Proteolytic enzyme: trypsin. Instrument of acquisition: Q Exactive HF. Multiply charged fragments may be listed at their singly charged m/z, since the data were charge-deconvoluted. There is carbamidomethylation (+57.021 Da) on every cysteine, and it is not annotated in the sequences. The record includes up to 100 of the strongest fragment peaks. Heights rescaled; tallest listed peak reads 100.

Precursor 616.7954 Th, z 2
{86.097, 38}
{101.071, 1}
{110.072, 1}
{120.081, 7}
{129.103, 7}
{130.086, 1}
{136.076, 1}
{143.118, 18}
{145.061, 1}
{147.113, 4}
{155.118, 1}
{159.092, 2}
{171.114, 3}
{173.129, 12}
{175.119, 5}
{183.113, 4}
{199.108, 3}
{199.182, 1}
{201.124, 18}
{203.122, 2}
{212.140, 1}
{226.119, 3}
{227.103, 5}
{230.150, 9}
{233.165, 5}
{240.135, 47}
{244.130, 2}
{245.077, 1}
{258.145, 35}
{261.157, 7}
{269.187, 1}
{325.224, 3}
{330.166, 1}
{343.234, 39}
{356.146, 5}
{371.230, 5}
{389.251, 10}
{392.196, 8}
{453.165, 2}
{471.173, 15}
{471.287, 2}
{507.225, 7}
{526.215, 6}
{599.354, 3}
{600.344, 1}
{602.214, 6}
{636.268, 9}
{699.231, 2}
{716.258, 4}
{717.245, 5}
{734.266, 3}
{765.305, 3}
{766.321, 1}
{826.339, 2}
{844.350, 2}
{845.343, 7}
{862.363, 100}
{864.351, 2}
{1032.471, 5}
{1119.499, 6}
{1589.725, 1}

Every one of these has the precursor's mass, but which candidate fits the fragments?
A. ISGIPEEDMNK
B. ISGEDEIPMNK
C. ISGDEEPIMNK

ISGIPEEDMNK, labeled A. Ion types: b and y; matched: 12 for A, 7 for B and 7 for C.

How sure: almost certain
Annotated peaks: 147.113 = y1, 261.157 = y2, 392.196 = y3, 507.225 = y4, 636.268 = y5, 765.305 = y6, 862.363 = y7, 1032.471 = y9, 1119.499 = y10, 201.124 = b2, 258.145 = b3, 371.230 = b4, 129.103 = y1-18, 130.086 = y1-17, 244.130 = y2-17, 844.350 = y7-18, 845.343 = y7-17, 183.113 = b2-18, 240.135 = b3-18, 173.129 = a2, 230.150 = a3, 343.234 = a4, 143.118 = internal GI-28, 145.061 = internal SG, 171.114 = internal GI, 199.108 = internal PE-28, 227.103 = internal PE, 245.077 = internal ED, 356.146 = internal PEE, 471.173 = internal PEED, 602.214 = internal PEEDM, 716.258 = internal PEEDMN, 86.097 = immonium L/I